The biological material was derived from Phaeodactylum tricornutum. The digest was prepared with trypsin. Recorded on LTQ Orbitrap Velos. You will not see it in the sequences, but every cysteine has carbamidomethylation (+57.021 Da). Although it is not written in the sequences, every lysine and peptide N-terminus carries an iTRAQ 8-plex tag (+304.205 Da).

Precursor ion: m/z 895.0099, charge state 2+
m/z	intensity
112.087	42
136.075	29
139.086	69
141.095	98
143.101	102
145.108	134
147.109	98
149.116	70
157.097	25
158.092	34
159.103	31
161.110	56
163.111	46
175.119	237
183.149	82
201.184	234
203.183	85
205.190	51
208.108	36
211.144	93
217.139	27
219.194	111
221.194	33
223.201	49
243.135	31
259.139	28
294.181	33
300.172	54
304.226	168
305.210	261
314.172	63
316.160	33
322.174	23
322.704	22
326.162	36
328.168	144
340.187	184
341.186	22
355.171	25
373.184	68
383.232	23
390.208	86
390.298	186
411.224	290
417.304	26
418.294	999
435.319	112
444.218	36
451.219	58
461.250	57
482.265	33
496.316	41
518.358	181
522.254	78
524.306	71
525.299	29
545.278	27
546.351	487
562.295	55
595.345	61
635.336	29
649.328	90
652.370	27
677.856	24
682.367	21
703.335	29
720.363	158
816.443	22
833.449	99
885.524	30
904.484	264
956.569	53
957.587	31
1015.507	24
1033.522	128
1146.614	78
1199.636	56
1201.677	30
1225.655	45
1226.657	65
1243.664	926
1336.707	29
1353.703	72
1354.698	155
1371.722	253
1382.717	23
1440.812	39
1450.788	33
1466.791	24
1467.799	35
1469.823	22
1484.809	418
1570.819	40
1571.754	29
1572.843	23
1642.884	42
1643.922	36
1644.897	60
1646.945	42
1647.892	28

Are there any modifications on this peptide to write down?
No.

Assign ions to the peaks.
y1 (175.119); y4 (390.208); y5 (461.250); y6 (562.295); y7 (649.328); y8 (720.363); y9 (833.449); y10 (904.484); y11 (1033.522); y12 (1146.614); y13 (1243.664); y14 (1371.722); b1 (418.294); b2 (546.351); b5 (885.524); b6 (956.569); y1-NH3 (158.092); y2-NH3 (259.139); y3-NH3 (316.160); y4-NH3 (373.184); y5-NH3 (444.218); y8-NH3 (703.335); y11-H2O (1015.507); y13-H2O (1225.655); y13-NH3 (1226.657); y14-H2O (1353.703); y14-NH3 (1354.698); y14-NH3^2+ (677.856); a1 (390.298); a2 (518.358); internal-PL-CO (183.149); internal-PL (211.144); internal-LE (243.135); internal-LEA (314.172); internal-PLE-H2O (322.174); internal-PLE (340.187); internal-PLEA (411.224); internal-PLEAI (524.306); internal-PLEAIA (595.345); Imm-R-NH3 (112.087); whole tag (305.210)

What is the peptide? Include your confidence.
- LQPLEAIASTAGGTR, almost certain